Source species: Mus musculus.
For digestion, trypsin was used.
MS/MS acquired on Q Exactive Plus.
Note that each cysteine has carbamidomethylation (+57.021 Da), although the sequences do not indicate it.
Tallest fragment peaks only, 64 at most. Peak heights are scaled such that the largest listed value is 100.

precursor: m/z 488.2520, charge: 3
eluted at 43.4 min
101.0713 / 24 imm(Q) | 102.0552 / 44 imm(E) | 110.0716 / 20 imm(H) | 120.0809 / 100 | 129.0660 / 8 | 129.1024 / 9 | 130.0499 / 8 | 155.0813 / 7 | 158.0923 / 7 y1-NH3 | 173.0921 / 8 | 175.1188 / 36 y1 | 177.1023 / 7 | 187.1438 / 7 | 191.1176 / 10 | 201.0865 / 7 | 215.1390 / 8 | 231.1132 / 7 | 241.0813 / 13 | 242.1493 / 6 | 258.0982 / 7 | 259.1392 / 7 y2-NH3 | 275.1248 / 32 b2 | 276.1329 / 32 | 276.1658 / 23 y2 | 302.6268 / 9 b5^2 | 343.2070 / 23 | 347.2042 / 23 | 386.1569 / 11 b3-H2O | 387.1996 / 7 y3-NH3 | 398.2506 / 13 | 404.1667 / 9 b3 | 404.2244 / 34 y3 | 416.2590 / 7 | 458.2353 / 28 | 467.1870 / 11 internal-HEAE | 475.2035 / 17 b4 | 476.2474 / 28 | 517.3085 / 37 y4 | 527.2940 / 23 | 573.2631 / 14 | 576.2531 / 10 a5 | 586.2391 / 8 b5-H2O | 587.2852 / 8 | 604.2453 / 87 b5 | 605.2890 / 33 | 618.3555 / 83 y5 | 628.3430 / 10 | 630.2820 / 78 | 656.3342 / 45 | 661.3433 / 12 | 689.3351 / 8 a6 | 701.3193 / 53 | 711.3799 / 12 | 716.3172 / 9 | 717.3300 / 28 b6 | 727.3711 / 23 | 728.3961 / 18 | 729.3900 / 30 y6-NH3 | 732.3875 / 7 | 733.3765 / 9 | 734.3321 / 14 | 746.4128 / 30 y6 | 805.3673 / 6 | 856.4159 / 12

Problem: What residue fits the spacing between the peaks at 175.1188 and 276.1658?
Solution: Spacing 101.0470 -> threonine (T), residue mass 101.0477.

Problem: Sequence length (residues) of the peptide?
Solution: Its length is 12 residues.

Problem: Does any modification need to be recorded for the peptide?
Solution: No reportable modification.

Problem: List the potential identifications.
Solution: HHEAEIQTLQTR (high, 99%)
Further peaks fit a co-eluting peptide: RQLEEAEEEATR [z=3] - y3 347.20, b3 398.25, y4 476.25, b4 527.29, y5 605.29, b5 656.33, b6 727.37, y6 734.33, y7 805.37, b7 856.42